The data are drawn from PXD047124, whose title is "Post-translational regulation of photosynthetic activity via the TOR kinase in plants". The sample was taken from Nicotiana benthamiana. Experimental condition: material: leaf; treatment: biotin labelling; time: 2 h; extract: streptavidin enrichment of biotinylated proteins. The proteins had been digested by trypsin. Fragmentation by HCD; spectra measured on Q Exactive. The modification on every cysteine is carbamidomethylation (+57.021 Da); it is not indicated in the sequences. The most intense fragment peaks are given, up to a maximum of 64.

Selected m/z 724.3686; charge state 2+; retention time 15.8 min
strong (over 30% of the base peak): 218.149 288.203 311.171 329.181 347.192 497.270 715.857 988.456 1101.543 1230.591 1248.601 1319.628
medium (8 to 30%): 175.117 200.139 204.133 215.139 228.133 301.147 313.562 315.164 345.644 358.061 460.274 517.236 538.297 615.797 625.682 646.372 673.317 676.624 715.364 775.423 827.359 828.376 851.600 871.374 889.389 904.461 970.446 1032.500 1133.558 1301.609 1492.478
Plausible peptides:
* KADTQEESVIEAK, probability 99%
Calculated mass: 1446.7202 Da; Precursor error: +1.7 ppm; Share of listed intensity explained: 68%; Bonds covered: 12 of 12; From protein: Thioredoxin reductase (LOC104218345, A0A1U7VL85); Residues: 327-339; Observed mass: 1446.723 Da
What each peak is:
- 218.149: y2 +AK
- 347.192: y3 +E
- 460.274: y4 +I
- 646.372: y6 +SV
- 775.423: y7 +E
- 904.461: y8 +E
- 1032.500: y9 +Q
- 1133.558: y10 +T
- 1248.601: y11 +D
- 1319.628: y12 +A
- 200.139: b2 +KA
- 315.164: b3 +D
- 673.317: b6 +TQE
- 889.389: b8 +ES
- 988.456: b9 +V
- 1101.543: b10 +I
- 1230.591: b11 +E
- 615.797: b11++
- 1301.609: b12 +A
- 329.181: y3-H2O
- 871.374: b8-H2O
- 970.446: b9-H2O
- 715.364: precursor-H2O++
- 715.857: precursor-NH3++